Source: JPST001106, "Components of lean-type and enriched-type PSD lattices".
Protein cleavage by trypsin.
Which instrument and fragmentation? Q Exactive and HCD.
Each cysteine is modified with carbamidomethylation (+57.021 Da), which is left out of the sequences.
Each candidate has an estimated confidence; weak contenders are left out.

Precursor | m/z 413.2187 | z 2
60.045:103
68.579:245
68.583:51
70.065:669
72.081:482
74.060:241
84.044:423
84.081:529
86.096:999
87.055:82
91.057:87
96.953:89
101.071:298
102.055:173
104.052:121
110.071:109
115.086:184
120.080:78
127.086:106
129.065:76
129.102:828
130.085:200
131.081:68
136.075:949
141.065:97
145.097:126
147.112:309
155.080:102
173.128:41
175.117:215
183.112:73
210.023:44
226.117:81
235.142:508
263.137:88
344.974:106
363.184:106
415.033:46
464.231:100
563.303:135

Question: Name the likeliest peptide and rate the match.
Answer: YVVTSEK (confidence 95%)

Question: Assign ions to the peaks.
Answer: 147.11 y1; 363.18 y3; 464.23 y4; 563.30 y5; 263.14 b2; 129.10 y1-H2O; 130.09 y1-NH3; 235.14 a2; 60.05 immonium S; 72.08 immonium V; 74.06 immonium T; 84.04 immonium E-H2O; 84.08 immonium K-NH3; 102.06 immonium E; 136.08 immonium Y

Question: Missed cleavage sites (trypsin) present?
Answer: No.